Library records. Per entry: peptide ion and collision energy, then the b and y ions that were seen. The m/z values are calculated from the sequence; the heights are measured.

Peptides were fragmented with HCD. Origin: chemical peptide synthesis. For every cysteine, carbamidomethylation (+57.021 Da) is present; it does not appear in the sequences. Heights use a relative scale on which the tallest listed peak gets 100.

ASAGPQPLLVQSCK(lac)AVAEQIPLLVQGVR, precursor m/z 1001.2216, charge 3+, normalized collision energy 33
175.119 11 [y1]
331.209 4 [y3]
441.282 4 [y8 2+]
459.267 7 [y4]
512.246 8 [b6]
558.336 6 [y5]
671.420 6 [y6]
722.383 5 [b8]
784.504 2 [y7]
835.467 7 [b9]
881.557 100 [y8]
934.536 8 [b10]
994.641 13 [y9]
1062.594 3 [b11]
1122.699 10 [y10]
1149.626 2 [b12]
1251.742 12 [y11]
1322.779 21 [y12]
1421.848 6 [y13]
1492.885 3 [y14]

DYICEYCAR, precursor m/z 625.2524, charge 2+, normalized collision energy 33
175.119 16 [y1]
246.156 5 [y2]
279.098 38 [b2]
392.182 3 [b3]
406.187 9 [y3]
429.665 4 [y6 2+]
552.212 2 [b4]
569.250 28 [y4]
698.293 31 [y5]
858.323 100 [y6]
971.407 33 [y7]

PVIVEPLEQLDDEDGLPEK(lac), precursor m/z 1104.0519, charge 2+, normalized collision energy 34
197.128 100 [b2]
310.213 65 [b3]
409.281 19 [b4]
445.229 22 [y3]
538.324 17 [b5]
615.335 7 [y5]
835.394 2 [y14 2+]
859.404 5 [y7]
974.431 6 [y8]
1089.458 5 [y9]
1202.542 5 [y10]
1459.643 6 [y12]
1669.780 26 [y14]
1798.823 3 [y15]

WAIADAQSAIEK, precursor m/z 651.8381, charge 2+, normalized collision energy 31
147.113 26 [y1]
258.124 100 [b2]
276.155 8 [y2]
338.187 1 [y6 2+]
371.208 16 [b3]
389.239 6 [y3]
431.219 2 [y8 2+]
442.245 5 [b4]
460.277 8 [y4]
547.309 10 [y5]
557.272 1 [b5]
628.309 1 [b6]
675.367 12 [y6]
746.404 15 [y7]
756.367 1 [b7]
861.431 28 [y8]
932.468 48 [y9]
1045.552 32 [y10]
1116.589 12 [y11]

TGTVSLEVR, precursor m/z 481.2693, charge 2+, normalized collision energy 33
159.076 16 [b2]
175.119 10 [y1]
258.661 1 [y4 2+]
260.124 14 [b3]
274.187 25 [y2]
302.177 1 [y5 2+]
351.711 1 [y6 2+]
359.193 1 [b4]
403.230 11 [y3]
446.225 1 [b5]
516.314 16 [y4]
559.309 1 [b6]
603.346 100 [y5]
702.414 36 [y6]
803.462 15 [y7]
860.484 12 [y8]

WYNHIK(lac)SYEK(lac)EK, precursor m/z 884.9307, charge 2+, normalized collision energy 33
147.113 33 [y1]
276.155 23 [y2]
350.150 12 [b2]
464.193 9 [b3]
476.271 49 [y3]
528.266 10 [y7 2+]
601.252 34 [b4]
605.314 15 [y4]
653.338 29 [y9 2+]
710.359 22 [y10 2+]
714.336 25 [b5]
768.377 15 [y5]
791.891 16 [y11 2+]
855.409 62 [y6]
914.452 22 [b6]
1001.484 10 [b7]
1055.526 100 [y7]
1164.547 8 [b8]
1168.610 61 [y8]
1293.590 27 [b9]
1305.668 32 [y9]
1419.711 26 [y10]
1493.706 11 [b10]
1622.749 12 [b11]

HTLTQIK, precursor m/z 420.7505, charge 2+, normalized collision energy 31
147.113 100 [y1]
239.114 61 [b2]
260.197 35 [y2]
352.198 8 [b3]
352.221 1 [y6 2+]
388.255 11 [y3]
453.246 14 [b4]
489.303 17 [y4]
581.304 48 [b5]
602.387 44 [y5]
694.388 19 [b6]
703.435 92 [y6]

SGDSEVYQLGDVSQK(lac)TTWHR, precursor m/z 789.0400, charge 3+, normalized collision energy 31
145.061 29 [b2]
175.119 100 [y1]
260.088 30 [b3]
350.680 2 [y5 2+]
476.162 10 [b5]
498.257 15 [y3]
514.767 3 [y7 2+]
558.283 20 [y8 2+]
575.231 11 [b6]
599.305 9 [y4]
607.817 1 [y9 2+]
665.331 8 [y10 2+]
693.842 6 [y11 2+]
700.353 16 [y5]
738.294 1 [b7]
750.384 30 [y12 2+]
814.413 11 [y13 2+]
895.945 14 [y14 2+]
945.479 3 [y15 2+]
979.437 1 [b9]
1010.000 3 [y16 2+]
1028.527 7 [y7]
1096.000 39 [b19 2+]
1111.030 1 [y18 2+]
1115.559 15 [y8]
1214.628 4 [y9]
1250.554 1 [b12]
1329.655 5 [y10]
1386.676 22 [y11]
1499.760 1 [y12]

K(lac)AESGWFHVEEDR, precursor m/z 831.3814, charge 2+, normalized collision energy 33
175.119 100 [y1]
272.160 45 [b2]
290.146 18 [y2]
401.203 50 [b3]
419.188 19 [y3]
548.231 32 [y4]
631.283 7 [y10 2+]
647.299 34 [y5]
686.812 8 [b11 2+]
695.805 9 [y11 2+]
731.323 16 [y12 2+]
731.336 16 [b6]
784.358 50 [y6]
931.427 53 [y7]
1015.463 9 [b8]
1114.532 9 [b9]
1117.506 21 [y8]
1174.528 35 [y9]
1261.560 76 [y10]
1372.617 12 [b11]
1390.602 31 [y11]
1461.639 46 [y12]